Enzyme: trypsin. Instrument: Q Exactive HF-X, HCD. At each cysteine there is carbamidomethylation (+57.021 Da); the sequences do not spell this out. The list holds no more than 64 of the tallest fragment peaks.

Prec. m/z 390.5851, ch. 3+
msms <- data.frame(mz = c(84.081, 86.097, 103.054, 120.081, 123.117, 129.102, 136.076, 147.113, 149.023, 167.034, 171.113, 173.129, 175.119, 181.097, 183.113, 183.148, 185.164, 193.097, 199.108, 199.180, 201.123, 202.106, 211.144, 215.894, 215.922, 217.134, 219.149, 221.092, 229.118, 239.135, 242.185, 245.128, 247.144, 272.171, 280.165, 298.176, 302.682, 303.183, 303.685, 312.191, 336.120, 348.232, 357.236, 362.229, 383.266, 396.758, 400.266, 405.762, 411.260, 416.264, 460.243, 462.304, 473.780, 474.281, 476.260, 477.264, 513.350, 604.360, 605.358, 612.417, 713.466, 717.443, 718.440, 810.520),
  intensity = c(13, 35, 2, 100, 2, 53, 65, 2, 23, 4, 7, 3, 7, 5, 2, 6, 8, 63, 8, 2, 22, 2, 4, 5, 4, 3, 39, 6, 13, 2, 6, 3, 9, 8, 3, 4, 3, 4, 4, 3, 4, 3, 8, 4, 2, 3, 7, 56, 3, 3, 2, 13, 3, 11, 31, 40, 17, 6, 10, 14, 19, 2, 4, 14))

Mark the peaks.
175.119 (y1 +R), 272.171 (y2 +P), 400.266 (y3 +K), 513.350 (y4 +L), 612.417 (y5 +V), 713.466 (y6 +T), 357.236 (y6 2+), 810.520 (y7 +P), 405.762 (y7 2+), 462.304 (y8 2+ +L), 247.144 (b2 +FV), 348.232 (y6-H2O 2+), 396.758 (y7-H2O 2+), 219.149 (a2), 171.113 (int(PT-CO)), 173.129 (int(TV-CO)), 181.097 (int(PT-H2O)), 183.113 (int(TV-H2O)), 183.148 (int(LP-CO)), 199.108 (int(PT)), 201.123 (int(TV)), 211.144 (int(LP)), 242.185 (int(LK)), 280.165 (int(PTV-H2O)), 298.176 (int(PTV)), 312.191 (int(LPT)), 411.260 (int(VLPT)), 84.081 (imm. K-NH3), 86.097 (imm. L/I), 120.081 (imm. F)

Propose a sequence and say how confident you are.
#1 FVLPTVLKPR	99%
Further peaks fit a co-eluting peptide: GYDLLKPFGR, 3+, precursor 389.22. Ions: 221.092 (b2), 336.120 (b3), 476.260 (y4), 604.360 (y5), 717.443 (y6)